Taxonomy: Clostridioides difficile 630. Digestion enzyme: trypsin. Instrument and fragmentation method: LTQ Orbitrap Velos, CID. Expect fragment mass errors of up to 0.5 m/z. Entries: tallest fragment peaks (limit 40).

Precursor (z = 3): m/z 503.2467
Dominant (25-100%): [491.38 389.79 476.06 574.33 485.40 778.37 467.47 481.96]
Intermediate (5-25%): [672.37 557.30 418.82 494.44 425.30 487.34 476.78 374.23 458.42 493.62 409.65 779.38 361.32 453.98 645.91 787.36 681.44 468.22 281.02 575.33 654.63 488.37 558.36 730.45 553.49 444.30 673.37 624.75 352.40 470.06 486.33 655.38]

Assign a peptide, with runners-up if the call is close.
AKDEIDDM(ox)SINLK
Confidence: 99%

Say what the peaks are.
y6-H2O++ at 352.40 | y6++ at 361.32 | y3+ at 374.23 | y7++ at 418.82 | b4+ at 444.30 | y8++ at 476.06 | y4+ at 487.34 | b5+ at 557.30 | b5+ isotope at 558.36 | y5+ at 574.33 | y5+ isotope at 575.33 | b11++ at 624.75 | y11-H2O++ at 645.91 | b6+ at 672.37 | b6+ isotope at 673.37 | b12++ at 681.44 | b7+ at 787.36

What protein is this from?
Glycoside hydrolase 123 catalytic domain-containing protein (CD630_25470, Q182N4), residues 392 to 404.

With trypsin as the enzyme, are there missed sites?
1 (after K2).

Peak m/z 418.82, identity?
The ion at m/z 418.82 is y7++, corresponding to the last 7 residues (DMSINLK), charge 2+.